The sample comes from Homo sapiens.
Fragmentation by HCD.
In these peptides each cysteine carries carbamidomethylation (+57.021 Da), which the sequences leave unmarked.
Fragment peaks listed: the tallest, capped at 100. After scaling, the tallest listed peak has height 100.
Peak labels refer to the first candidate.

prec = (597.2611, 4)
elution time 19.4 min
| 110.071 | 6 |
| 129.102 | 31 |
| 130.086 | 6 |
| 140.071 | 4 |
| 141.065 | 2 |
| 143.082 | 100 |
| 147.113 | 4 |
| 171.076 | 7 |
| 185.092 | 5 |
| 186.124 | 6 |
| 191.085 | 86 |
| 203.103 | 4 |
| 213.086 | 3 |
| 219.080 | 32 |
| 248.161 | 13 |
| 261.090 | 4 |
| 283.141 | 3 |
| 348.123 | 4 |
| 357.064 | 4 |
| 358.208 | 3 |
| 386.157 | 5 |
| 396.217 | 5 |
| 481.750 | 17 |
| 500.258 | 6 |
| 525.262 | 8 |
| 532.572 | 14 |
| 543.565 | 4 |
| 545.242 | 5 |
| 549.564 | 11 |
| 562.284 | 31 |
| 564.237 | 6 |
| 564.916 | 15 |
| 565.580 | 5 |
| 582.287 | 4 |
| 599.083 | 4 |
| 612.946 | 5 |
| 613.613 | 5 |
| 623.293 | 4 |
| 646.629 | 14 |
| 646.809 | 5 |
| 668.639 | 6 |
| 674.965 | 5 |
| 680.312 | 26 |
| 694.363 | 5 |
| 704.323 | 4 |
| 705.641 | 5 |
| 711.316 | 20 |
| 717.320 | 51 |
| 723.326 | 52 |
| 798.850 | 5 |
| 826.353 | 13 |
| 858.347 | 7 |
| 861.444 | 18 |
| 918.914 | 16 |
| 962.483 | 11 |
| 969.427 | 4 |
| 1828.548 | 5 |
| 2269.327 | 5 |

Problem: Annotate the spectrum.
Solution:
y1: 147.113
y2: 248.161
y5: 562.284
y8: 861.444
y9++: 481.750
y10++: 525.262
y11++: 582.287
y12++: 646.809
y13++: 704.323
y15++: 826.353
y17++: 918.914
y17+++: 612.946
y18+++: 646.629
y19+++: 680.312
y20+++: 723.326
b2: 219.080
b3: 348.123
y1-H2O: 129.102
y1-NH3: 130.086
y3-H2O: 358.208
b7-H2O: 717.320
a2: 191.085
internal TT-H2O: 185.092
internal GK: 186.124
internal TT: 203.103
internal ME: 261.090

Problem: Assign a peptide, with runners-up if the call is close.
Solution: SMETTGKDEDENSTGNKGEQTK (fairly high)

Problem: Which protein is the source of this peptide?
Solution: SWI/SNF complex subunit SMARCC2 (SMARCC2, Q8TAQ2), residues 387 to 408.